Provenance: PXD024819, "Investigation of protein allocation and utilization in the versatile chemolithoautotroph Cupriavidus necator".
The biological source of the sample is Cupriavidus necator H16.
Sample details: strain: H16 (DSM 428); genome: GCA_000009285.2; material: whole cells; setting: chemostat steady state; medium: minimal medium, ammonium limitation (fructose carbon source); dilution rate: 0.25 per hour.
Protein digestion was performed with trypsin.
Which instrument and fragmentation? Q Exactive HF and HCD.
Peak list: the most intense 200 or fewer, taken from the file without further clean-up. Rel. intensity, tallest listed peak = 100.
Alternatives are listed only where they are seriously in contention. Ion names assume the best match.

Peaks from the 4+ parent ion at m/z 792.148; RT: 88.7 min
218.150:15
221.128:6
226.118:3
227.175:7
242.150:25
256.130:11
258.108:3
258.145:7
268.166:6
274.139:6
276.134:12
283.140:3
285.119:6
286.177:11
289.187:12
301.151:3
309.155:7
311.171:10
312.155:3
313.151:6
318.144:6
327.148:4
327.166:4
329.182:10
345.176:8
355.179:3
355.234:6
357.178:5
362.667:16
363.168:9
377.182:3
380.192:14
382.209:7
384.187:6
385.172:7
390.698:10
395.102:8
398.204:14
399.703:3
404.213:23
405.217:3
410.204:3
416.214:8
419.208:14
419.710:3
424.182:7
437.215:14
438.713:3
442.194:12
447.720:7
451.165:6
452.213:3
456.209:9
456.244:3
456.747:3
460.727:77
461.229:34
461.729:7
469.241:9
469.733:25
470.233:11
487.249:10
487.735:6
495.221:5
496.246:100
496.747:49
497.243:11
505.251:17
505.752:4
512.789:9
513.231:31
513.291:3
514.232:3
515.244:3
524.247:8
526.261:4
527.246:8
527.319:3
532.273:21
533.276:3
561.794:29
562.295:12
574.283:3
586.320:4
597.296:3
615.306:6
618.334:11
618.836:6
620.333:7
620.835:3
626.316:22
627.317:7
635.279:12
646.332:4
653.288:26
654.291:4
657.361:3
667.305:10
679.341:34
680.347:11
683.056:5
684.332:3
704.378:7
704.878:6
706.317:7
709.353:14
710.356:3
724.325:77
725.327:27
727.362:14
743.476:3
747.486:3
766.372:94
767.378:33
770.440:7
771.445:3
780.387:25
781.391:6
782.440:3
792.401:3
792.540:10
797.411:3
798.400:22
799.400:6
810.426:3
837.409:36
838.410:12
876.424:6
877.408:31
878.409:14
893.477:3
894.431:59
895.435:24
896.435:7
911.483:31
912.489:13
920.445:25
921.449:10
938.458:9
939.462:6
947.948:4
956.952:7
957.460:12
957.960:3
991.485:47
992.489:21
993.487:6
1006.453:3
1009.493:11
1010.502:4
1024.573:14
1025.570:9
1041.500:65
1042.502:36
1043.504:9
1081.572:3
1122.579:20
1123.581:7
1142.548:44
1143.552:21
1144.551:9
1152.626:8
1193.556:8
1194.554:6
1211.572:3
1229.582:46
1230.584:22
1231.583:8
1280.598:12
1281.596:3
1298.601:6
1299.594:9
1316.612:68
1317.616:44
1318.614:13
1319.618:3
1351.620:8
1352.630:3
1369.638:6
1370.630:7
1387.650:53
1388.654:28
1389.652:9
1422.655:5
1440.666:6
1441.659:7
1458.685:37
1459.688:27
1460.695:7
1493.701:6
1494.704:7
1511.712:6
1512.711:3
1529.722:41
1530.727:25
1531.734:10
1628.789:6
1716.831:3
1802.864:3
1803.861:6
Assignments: y7 at 766.37, b8 at 724.33, y12 at 1316.61, y9 at 1041.50, y8 at 894.43, y13 at 1387.65, b11-H2O at 991.49, y11 at 1229.58, y12 iso1 at 1317.62, y10 at 1142.55, y15 at 1529.72, y14 at 1458.69, y9 iso1 at 1042.50, b9 at 837.41, y6 at 679.34, y7 iso1 at 767.38, y8-NH3 at 877.41, int. PAGSEA at 513.23, y13 iso1 at 1388.65, y14 iso1 at 1459.69, b8 iso1 at 725.33, b7 at 653.29, b10-H2O at 920.45, int. LQ at 242.15, y15 iso1 at 1530.73, y8 iso1 at 895.44, y4 at 404.21, y11 iso1 at 1230.58, b11-H2O iso1 at 992.49, y5 at 532.27, y10 iso1 at 1143.55, b12 at 1122.58, y2 at 218.15, y8-NH3 iso1 at 878.41, b5 at 437.22, b4 at 380.19, b5-H2O at 419.21, y12 iso2 at 1318.61, int. FQ at 276.13, y19-H2O²⁺ iso1 at 957.46, b9 iso1 at 838.41, y3 at 289.19, b7-H2O at 635.28, int. PAGSE at 442.19, int. AIT at 286.18, y6 iso1 at 680.35, b11 at 1009.49, int. SSV-H2O at 256.13, b10-H2O iso1 at 921.45, y15 iso2 at 1531.73, int. LQS at 329.18, int. LQS-H2O at 311.17, y13 iso2 at 1389.65, b10 at 938.46, y9 iso2 at 1043.50, y10 iso2 at 1144.55, y12-NH3 at 1299.59, int. FQS at 363.17, int. SSVA at 345.18, int. LQSS at 416.21, b6 at 524.25, y11 iso2 at 1231.58, b12 iso1 at 1123.58, b3 at 309.16, y13-NH3 at 1370.63, y8²⁺ at 447.72, y14-NH3 at 1441.66, y19-H2O²⁺ at 956.95, int. SVA at 258.15, b8-H2O at 706.32, int. LL at 227.18, y14 iso2 at 1460.70, y8 iso2 at 896.44, int. LLQ at 355.23, int. AIT-H2O at 268.17, y12-H2O at 1298.60, y8-H2O at 876.42, y14-H2O at 1440.67, int. SSV at 274.14, y13-H2O at 1369.64, y18 iso1 at 1803.86, b11-H2O iso2 at 993.49, y16 at 1628.79, y15-H2O at 1511.71, int. PAGS at 313.15, b10 iso1 at 939.46, b7 iso1 at 654.29, b11 iso1 at 1010.50, y15-H2O iso1 at 1512.71, y12 iso3 at 1319.62, int. DAA at 258.11, y5 iso1 at 533.28, int. PAGSEA iso1 at 514.23, y18 at 1802.86, int. PAG at 226.12, int. AAAS at 301.15, y19-H2O²⁺ iso2 at 957.96, y8-H2O²⁺ at 438.71, y4 iso1 at 405.22, y5-NH3 at 515.24, int. TFQ at 377.18, y11-H2O at 1211.57
Sequences that fit:
- [+26.0157]-NAPAGSEAITALLQSSVAAASSTFQSFQDAAK (confidence 65%)
- anything else (confidence 35%)